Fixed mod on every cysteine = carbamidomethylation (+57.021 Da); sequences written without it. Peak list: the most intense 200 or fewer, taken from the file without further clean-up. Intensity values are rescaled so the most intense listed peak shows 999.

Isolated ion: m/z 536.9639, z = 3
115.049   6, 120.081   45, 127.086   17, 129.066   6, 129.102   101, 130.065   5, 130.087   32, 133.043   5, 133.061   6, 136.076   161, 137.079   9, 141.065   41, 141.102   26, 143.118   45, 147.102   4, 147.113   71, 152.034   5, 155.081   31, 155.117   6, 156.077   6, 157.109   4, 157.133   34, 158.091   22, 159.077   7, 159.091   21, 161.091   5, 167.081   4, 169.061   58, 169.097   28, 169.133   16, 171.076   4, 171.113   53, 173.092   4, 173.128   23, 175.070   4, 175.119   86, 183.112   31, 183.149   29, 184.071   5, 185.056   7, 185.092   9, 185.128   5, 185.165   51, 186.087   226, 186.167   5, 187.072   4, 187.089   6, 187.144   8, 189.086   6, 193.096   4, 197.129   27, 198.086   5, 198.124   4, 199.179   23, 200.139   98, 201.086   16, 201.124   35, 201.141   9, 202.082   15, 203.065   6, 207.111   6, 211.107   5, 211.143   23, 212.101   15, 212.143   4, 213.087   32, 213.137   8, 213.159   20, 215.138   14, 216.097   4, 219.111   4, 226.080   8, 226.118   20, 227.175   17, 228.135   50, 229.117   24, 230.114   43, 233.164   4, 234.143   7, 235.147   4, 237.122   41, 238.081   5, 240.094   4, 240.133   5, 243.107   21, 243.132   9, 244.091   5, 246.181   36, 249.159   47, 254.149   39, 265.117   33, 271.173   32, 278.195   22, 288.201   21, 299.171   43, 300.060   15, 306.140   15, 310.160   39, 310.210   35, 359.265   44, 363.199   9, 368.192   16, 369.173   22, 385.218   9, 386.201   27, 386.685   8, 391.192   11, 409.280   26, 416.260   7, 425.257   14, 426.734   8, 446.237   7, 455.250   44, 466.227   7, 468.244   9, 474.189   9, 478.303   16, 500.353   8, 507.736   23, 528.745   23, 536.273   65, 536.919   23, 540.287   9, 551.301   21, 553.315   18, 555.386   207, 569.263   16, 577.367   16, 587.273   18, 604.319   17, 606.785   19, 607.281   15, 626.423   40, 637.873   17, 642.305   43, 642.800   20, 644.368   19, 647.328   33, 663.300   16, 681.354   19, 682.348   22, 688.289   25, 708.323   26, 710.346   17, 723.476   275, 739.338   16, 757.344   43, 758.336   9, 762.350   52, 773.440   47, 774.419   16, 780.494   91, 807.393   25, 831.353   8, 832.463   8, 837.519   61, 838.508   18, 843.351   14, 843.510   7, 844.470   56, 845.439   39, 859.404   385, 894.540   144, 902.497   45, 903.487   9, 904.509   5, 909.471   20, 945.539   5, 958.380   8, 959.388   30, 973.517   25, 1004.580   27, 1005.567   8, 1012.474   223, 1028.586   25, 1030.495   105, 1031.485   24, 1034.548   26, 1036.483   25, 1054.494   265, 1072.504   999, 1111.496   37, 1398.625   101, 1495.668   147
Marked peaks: y1 +K at 147.113; y2 +V at 246.181; y3 +L at 359.265; y5 +PV at 555.386; y5(2+) at 278.195; y6 +A at 626.423; y7 +P at 723.476; y8 +G at 780.494; y9 +G at 837.519; y10 +G at 894.540; b2 +AN at 186.087; b3 +I at 299.171; b4 +S at 386.201; b6 +SN at 587.273; b12 at 1054.494; y1-18 at 129.102; y1-17 at 130.087; y11-17 at 1005.567; b2-17 at 169.061; b4-18 at 368.192; b4-17 at 369.173; b6-18 at 569.263; b12-18 at 1036.483; a2 at 158.091; a3 at 271.173; internal-GGP at 212.101; internal-GPA at 226.118; internal-QGG at 243.107; internal-PVL at 310.210; internal-PVLV at 409.280; internal-PAPVL at 478.303; internal-PAPVLV at 577.367; b2 13C at 187.089
Assignment: ANISSNQGGGPAPVLVK
Estimated confidence: 99%
PTMs: none | Molecular formula: C69H117N21O23 | Calculated monoisotopic mass: 1607.8631 Da | Error: +4.2 ppm | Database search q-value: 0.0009

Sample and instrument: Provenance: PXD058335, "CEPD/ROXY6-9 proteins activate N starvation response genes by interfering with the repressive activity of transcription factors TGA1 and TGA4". This sample is of Arabidopsis thaliana origin. Conditions of this sample: strain: Col-0; material: root; treatment: biotin 150 µM, 1 h; extract: streptavidin pull-down of biotinylated proteins. Peptides were generated by digestion with trypsin. Tandem mass spectra were obtained on Q Exactive HF. Processing: isotope clusters collapsed and converted to charge 1; other peaks left as measured.